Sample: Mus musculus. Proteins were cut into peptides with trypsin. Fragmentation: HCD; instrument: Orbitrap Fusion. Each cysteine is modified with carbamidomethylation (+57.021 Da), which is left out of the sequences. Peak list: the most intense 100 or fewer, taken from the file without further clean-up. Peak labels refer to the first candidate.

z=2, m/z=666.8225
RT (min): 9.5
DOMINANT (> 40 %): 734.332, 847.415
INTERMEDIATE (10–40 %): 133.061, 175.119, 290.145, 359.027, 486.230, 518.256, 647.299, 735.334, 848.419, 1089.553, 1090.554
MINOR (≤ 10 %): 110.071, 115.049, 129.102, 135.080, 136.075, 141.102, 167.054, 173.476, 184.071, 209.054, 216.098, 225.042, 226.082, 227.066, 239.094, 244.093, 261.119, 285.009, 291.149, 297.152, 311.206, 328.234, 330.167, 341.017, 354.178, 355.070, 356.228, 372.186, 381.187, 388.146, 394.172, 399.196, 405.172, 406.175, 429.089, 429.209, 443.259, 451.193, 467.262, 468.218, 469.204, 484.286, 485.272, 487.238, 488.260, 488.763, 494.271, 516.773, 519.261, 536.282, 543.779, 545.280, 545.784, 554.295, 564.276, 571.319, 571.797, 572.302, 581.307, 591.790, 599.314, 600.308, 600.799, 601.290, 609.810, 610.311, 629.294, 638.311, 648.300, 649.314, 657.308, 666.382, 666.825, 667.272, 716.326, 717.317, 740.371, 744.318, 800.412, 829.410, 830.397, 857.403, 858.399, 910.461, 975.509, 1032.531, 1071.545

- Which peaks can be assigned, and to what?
  175.119: y_1
216.098: a_2
226.082: b_2-H2O
227.066: b_2-NH3
244.093: b_2
290.145: y_2
291.149: y_2 M+1
328.234: internal K(+114.04)L-CO
330.167: internal LSE
356.228: internal K(+114.04)L
388.146: y_3-NH3
399.196: b_6-H2O²⁺
405.172: y_3
406.175: y_3 M+1
443.259: internal K(+114.04)LS
468.218: b_3-H2O
469.204: b_3-NH3
484.286: internal QK(+114.04)L
486.230: b_3
518.256: y_4
519.261: y_4 M+1
545.280: y_8²⁺
545.784: y_8²⁺ M+1
571.319: a_4
572.302: internal K(+114.04)LSE
581.307: b_4-H2O
599.314: b_4
600.308: y_9-H2O²⁺
600.799: y_9-NH3²⁺
629.294: y_5-H2O
647.299: y_5
648.300: y_5 M+1
666.825: precursor²⁺
716.326: y_6-H2O
734.332: y_6
735.334: y_6 M+1
829.410: y_7-H2O
847.415: y_7
848.419: y_7 M+1
910.461: b_7-H2O
1071.545: y_8-H2O
1089.553: y_8
1090.554: y_8 M+1

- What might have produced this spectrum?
  DQK(+114.04)LSELDDR
Chance of being right: 0.99

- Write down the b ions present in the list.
  b2, b3 and b4.

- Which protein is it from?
  Vesicle-associated membrane protein 1 (Vamp1, Q62442), residues 59 to 68 (shared; other genes: 2).

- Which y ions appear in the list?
  y1, y2, y3, y4, y5, y6, y7 and y8.